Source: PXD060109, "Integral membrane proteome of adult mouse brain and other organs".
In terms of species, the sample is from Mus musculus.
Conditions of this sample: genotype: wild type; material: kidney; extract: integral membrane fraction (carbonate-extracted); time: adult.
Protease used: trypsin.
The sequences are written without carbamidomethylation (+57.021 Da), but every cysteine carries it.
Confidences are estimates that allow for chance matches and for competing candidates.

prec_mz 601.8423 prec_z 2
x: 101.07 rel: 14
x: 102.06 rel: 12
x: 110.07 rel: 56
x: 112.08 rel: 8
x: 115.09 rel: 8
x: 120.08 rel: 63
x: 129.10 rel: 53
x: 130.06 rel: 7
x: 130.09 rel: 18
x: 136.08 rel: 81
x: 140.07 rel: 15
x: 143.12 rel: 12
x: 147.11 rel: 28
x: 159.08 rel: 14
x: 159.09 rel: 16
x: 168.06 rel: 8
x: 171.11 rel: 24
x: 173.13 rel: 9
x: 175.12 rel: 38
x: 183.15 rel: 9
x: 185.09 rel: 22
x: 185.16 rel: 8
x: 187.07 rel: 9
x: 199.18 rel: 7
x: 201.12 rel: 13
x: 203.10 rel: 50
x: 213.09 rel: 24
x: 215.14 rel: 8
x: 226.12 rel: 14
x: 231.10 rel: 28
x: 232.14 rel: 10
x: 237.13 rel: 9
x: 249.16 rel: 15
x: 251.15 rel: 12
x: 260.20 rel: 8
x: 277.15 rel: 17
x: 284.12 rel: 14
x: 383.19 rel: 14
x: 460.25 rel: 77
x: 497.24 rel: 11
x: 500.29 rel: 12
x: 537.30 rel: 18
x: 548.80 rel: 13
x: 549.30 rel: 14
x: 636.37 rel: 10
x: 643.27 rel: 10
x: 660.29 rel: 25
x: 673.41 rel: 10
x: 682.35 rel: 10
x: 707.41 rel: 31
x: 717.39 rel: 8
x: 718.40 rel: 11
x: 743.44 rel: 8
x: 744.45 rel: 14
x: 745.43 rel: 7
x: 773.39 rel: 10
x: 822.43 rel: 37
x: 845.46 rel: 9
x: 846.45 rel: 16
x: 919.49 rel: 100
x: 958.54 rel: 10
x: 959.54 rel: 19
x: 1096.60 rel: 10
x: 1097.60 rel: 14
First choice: LGIPDAVNYIK, probability 99%
Modified residues: none | Elemental formula: C56H91N13O16 | Calculated monoisotopic mass: 1201.6707 Da | Matched intensity: 45% | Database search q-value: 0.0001 | Taxon: Mus musculus | Stretches of unproven order: L1-G2, N8-Y9
Fragment matches:
y8	919.49
immonium Y	136.08
y8^2+	460.25
y1-H2O	129.10
y7	822.43
y6	707.41
y1	147.11
internal PDAVNY	660.29
b2	171.11
y4	537.30
y1-NH3	130.09
b6-H2O	549.30
internal PDA	284.12
internal GIPD	383.19
a2	143.12
internal PDAVN	497.24
y5	636.37
y2	260.20